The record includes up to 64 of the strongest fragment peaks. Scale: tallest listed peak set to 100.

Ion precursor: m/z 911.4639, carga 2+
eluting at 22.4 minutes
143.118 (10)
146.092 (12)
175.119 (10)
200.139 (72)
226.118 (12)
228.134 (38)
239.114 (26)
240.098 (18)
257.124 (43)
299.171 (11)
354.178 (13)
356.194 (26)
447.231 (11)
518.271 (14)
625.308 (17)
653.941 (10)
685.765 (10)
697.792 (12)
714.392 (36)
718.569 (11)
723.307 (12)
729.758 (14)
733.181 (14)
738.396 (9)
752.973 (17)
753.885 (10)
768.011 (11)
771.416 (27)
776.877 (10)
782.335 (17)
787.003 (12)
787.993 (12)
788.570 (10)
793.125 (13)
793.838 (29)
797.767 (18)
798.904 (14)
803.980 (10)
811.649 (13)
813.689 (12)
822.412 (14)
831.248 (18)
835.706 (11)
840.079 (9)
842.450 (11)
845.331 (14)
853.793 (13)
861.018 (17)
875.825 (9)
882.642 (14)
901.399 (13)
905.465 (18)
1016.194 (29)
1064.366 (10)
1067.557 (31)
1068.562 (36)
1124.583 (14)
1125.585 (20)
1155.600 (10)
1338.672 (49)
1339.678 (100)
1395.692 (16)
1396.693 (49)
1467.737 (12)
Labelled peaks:
y1 +R	175.119
y4 +GSQ	447.231
y5 +A	518.271
y7 +PV	714.392
y8 +Q	842.450
y10 +PQ	1067.557
y13 +PSS	1338.672
b2 +[Carbamidomethyl]-AV	228.134
b3 +Q	356.194
a2	200.139
int. QQP	354.178
y10 isotope	1068.562
ID: [Carbamidomethyl]-AVQQPSSPQQPVAGSQR (more likely than not, 75%); none of these (less likely, 25%)
Precursor neutral mass: 1820.913 Da

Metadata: Taxon: Mus musculus. The sample: material: keratinocytes; genotype: Cre-inducible TurboID-MAP3K1 transgenic. The peptides come from proteins digested with trypsin. The peptide ions were fragmented by HCD; the mass spectrometer was Orbitrap Eclipse.